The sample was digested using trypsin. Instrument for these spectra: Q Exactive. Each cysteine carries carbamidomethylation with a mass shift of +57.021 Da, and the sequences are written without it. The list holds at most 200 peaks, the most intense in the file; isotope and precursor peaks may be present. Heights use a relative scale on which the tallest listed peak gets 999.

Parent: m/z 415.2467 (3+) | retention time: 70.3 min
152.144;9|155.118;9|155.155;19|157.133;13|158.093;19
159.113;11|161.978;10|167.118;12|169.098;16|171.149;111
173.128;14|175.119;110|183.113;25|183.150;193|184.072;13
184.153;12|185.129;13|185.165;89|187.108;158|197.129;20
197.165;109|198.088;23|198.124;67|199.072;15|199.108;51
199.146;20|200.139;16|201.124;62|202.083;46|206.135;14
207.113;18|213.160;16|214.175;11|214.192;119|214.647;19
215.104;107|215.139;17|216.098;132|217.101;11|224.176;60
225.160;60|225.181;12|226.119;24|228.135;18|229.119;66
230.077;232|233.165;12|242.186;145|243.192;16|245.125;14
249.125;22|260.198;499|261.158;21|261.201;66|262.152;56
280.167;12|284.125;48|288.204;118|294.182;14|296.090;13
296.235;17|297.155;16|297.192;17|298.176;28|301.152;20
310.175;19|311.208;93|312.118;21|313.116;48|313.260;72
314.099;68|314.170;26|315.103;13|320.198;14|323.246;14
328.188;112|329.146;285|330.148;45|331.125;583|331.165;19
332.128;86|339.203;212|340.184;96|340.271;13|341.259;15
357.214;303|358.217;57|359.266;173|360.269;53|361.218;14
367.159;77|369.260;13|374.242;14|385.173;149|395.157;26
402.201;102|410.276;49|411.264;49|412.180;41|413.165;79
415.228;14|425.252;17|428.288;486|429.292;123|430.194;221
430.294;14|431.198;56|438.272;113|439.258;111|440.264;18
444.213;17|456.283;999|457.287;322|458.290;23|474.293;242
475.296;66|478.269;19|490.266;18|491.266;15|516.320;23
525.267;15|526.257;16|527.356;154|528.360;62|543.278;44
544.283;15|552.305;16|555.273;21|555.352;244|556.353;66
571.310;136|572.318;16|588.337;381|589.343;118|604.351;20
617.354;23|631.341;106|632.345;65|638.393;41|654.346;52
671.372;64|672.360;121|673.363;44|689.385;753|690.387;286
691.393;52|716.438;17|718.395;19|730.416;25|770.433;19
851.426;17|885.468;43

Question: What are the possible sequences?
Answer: KLDVVTNDVLK [99%]

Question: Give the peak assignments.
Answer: internal VV-CO at 171.149 | internal VT-CO at 173.128 | internal VT-H2O at 183.113 | internal VL-CO at 185.165 | internal DV-CO at 187.108 | internal TN-H2O at 198.088 | internal VV at 199.146 | internal VT at 201.124 | internal ND-CO at 202.083 | internal VL at 213.160 | a2 at 214.192 | internal DV at 215.104 | internal TN at 216.098 | internal TN+i at 217.101 | b2-H2O at 224.176 | b2-NH3 at 225.160 | b2-H2O+i at 225.181 | internal LD at 229.119 | internal ND at 230.077 | b2 at 242.186 | b2+i at 243.192 | y2 at 260.198 | y2+i at 261.201 | internal TND-H2O at 313.116 | internal DVV at 314.170 | internal LDV at 328.188 | internal NDV at 329.146 | internal NDV+i at 330.148 | internal TND at 331.125 | internal TND+i at 332.128 | b3-H2O at 339.203 | b3-NH3 at 340.184 | b3 at 357.214 | b3+i at 358.217 | y3 at 359.266 | y3+i at 360.269 | a4 at 428.288 | a4+i at 429.292 | internal VTND at 430.194 | a4+2i at 430.294 | internal VTND+i at 431.198 | b4-H2O at 438.272 | b4-NH3 at 439.258 | b4-NH3+i at 440.264 | b4 at 456.283 | b4+i at 457.287 | b4+2i at 458.290 | y4 at 474.293 | y4+i at 475.296 | a5 at 527.356 | a5+i at 528.360 | b5 at 555.352 | b5+i at 556.353 | y5-NH3 at 571.310 | y5-NH3+i at 572.318 | y5 at 588.337 | y5+i at 589.343 | b6-H2O at 638.393 | y6-H2O at 671.372 | y6-NH3 at 672.360 | y6-NH3+i at 673.363 | y6 at 689.385 | y6+i at 690.387 | y6+2i at 691.393 | b8 at 885.468

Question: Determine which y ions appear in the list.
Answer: y2, y3, y4, y5 and y6.

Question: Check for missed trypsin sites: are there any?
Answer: After K1; 1 in total.

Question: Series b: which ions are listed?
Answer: b2, b3, b4, b5 and b8.